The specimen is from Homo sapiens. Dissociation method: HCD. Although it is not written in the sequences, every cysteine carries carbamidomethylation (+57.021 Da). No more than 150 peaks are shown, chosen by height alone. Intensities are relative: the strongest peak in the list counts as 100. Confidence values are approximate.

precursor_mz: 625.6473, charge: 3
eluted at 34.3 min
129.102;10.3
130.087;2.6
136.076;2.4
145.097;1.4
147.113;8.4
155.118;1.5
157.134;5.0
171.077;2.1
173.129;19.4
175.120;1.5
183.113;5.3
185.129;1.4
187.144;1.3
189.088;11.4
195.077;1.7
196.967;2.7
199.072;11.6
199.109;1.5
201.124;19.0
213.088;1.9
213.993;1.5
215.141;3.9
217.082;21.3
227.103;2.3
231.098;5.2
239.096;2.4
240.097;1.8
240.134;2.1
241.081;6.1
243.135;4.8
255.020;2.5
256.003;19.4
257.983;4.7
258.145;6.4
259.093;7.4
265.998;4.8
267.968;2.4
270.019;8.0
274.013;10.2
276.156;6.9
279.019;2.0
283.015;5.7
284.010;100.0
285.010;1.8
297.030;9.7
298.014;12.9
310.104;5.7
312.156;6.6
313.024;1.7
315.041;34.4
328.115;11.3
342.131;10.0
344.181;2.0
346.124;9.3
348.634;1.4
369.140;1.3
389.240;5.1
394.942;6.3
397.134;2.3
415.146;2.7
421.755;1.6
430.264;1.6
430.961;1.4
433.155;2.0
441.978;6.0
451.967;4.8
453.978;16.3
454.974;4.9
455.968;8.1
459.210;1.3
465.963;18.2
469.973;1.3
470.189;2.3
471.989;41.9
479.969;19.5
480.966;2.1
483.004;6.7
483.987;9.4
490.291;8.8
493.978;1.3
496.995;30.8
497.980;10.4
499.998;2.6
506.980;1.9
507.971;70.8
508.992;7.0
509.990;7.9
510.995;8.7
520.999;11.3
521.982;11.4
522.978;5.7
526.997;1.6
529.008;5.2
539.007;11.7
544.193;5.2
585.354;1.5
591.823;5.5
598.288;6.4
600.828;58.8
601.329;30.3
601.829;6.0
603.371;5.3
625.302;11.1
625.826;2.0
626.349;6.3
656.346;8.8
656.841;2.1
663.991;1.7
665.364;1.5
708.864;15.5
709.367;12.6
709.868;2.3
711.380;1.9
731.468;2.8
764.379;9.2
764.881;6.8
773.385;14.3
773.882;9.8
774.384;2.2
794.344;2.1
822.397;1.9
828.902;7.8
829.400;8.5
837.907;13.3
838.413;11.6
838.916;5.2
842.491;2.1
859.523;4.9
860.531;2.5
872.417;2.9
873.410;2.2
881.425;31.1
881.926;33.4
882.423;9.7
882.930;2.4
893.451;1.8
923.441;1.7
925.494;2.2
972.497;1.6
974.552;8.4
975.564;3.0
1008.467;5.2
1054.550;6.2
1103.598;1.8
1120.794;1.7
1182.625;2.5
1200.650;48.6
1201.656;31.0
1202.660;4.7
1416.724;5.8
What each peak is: [(129.10, "y1-H2O+"), (130.09, "y1-NH3+"), (147.11, "y1+"), (173.13, "a2+"), (183.11, "b2-H2O+"), (201.12, "b2+"), (258.15, "y2-H2O+"), (276.16, "y2+"), (312.16, "b3-H2O+"), (328.12, "internal SEE-H2O"), (342.13, "internal PED"), (344.18, "internal TLE"), (346.12, "internal SEE"), (389.24, "y3+"), (421.76, "y7-NH3++"), (430.26, "y7++"), (433.16, "internal SEES"), (459.21, "b4+"), (470.19, "internal PEDQ"), (490.29, "y4+"), (591.82, "y10-H2O++"), (598.29, "internal PEDQK"), (600.83, "y10++"), (601.33, "y10++ isotope"), (601.83, "y10++ 2nd isotope"), (603.37, "y5+"), (656.35, "y11-H2O++"), (708.86, "y12++"), (709.37, "y12++ isotope"), (709.87, "y12++ 2nd isotope"), (731.47, "y6+"), (764.38, "y13-H2O++"), (764.88, "y13-H2O++ isotope"), (773.39, "y13++"), (773.88, "y13++ isotope"), (774.38, "y13++ 2nd isotope"), (828.90, "y14-H2O++"), (829.40, "y14-H2O++ isotope"), (837.91, "y14++"), (838.41, "y14++ isotope"), (838.92, "y14++ 2nd isotope"), (859.52, "y7+"), (860.53, "y7+ isotope"), (872.42, "y15-H2O++"), (881.43, "y15++"), (881.93, "y15++ isotope"), (882.42, "y15++ 2nd isotope"), (882.93, "y15++ 3rd isotope"), (974.55, "y8+"), (975.56, "y8+ isotope"), (1103.60, "y9+"), (1200.65, "y10+"), (1201.66, "y10+ isotope"), (1202.66, "y10+ 2nd isotope"), (1416.72, "y12+")]
ID: ISEESEPEDQKLTLEK
Match confidence: 99%
Other contenders: none
PTMs: none | Elemental formula: C79H131N19O33 | Theoretical neutral mass: 1873.9157 Da | Precursor error: +2.3 ppm | Intensity explained: 44% | Bonds covered: 14 of 15 | Protein: GrpE protein homolog 2, mitochondrial (GRPEL2, Q8TAA5) | Residues: 127-142